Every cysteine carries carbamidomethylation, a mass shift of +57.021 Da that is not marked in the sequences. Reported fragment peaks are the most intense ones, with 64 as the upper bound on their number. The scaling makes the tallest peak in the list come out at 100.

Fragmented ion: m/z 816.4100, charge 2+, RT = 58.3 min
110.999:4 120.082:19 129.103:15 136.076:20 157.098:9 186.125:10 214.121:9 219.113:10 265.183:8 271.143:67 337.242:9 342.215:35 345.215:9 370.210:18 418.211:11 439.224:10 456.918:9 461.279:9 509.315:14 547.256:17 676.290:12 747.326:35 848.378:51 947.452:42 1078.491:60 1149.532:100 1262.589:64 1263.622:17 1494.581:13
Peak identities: a2 at 129.103, b2 at 157.098, internal-VN-CO at 186.125, internal-VN at 214.121, b3 at 271.143, a4 at 342.215, b4 at 370.210, y4 at 418.211, y5 at 547.256, y6 at 676.290, y7 at 747.326, y8 at 848.378, y9 at 947.452, y10 at 1078.491, y11 at 1149.532, y12 at 1262.589
Match: GVNVIAMVTAEEEGGR
How sure: 0.99
Other contenders: none
PTMs: none | Calculated monoisotopic mass: 1630.7985 Da | Mass error: +4.3 ppm | Matched intensity: 79% | Observed mass: 1630.805 Da

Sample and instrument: Organism(s): Homo sapiens. Note that fragmentation was by HCD.